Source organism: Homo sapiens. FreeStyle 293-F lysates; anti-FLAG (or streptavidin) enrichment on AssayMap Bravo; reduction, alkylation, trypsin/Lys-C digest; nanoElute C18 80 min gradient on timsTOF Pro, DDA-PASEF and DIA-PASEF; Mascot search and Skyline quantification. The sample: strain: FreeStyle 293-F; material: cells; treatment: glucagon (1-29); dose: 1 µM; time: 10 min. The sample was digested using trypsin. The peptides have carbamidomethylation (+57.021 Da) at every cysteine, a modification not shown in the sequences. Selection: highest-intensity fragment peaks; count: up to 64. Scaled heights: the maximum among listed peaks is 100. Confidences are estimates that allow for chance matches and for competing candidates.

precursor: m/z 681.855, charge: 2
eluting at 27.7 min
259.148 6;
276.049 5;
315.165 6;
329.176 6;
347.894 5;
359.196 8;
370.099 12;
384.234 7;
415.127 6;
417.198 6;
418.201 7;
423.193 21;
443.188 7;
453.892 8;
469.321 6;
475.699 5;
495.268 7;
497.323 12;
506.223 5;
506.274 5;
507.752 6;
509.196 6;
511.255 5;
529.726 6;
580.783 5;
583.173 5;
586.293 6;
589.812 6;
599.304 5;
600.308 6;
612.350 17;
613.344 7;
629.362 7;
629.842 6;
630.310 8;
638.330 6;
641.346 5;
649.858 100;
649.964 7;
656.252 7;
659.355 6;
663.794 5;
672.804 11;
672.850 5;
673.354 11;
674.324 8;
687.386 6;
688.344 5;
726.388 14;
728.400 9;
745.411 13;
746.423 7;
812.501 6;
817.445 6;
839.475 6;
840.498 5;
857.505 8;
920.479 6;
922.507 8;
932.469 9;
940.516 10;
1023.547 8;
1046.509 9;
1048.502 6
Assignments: 423.193 (y3 +M(ox)EK), 384.234 (b3 +RQV), 497.323 (b4 +L), 612.350 (b5 +D), 726.388 (b6 +N), 839.475 (b7 +L), 940.516 (b8 +T), 506.223 (y4-H2O), 922.507 (b8-H2O), 649.858 (parent-CH4SO 2+), 672.850 (parent-H2O 2+), 673.354 (parent-NH3 2+)
Best candidate: RQVLDNLTM(ox)EK - confident, 99%
Mods: oxidation on M9 | Elemental formula: C56H99N17O20S | Calculated mass: 1361.6973 Da | Share of listed intensity explained: 38% | Cleavages seen: 6 of 10 | Specificity: one end was not made by the enzyme | Order taken from the database: R1-V3, M9-K11